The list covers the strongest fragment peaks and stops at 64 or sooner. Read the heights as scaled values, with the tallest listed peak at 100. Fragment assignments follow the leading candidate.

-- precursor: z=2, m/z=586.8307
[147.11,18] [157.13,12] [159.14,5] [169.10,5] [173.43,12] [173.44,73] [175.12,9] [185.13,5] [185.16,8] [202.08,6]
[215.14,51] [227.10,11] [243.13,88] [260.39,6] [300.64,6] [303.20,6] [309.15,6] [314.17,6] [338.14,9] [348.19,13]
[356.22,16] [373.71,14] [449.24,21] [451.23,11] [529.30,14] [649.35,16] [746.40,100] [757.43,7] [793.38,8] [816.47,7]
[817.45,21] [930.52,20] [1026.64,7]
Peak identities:
ion	m/z
y1	147.11
y4	348.19
y5	449.24
y7	649.35
y8	746.40
y8²⁺	373.71
y9	817.45
y10	930.52
b2	243.13
b3	356.22
a2	215.14
internal-LA-CO	157.13
internal-AP	169.10
internal-LA	185.13
internal-GGS	202.08
internal-ELA	314.17
Best match: LELAPSLTGGSK
Confidence: 0.99
Other contenders: none found
Elemental formula: C51H89N13O18 | Explained intensity: 67% | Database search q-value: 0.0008 | Organism: Clostridioides difficile | Precursor neutral mass: 1171.647 Da | Order not shown by the fragments: L1-E2, S6-L7, G9-S11

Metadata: Organism: Clostridioides difficile 630. The sample: strain: 630; material: cell lysate; extract: RNA-bait pull-down eluate (streptavidin beads). The peptides come from proteins digested with trypsin. The instrument was Orbitrap Fusion, and the fragmentation method was HCD.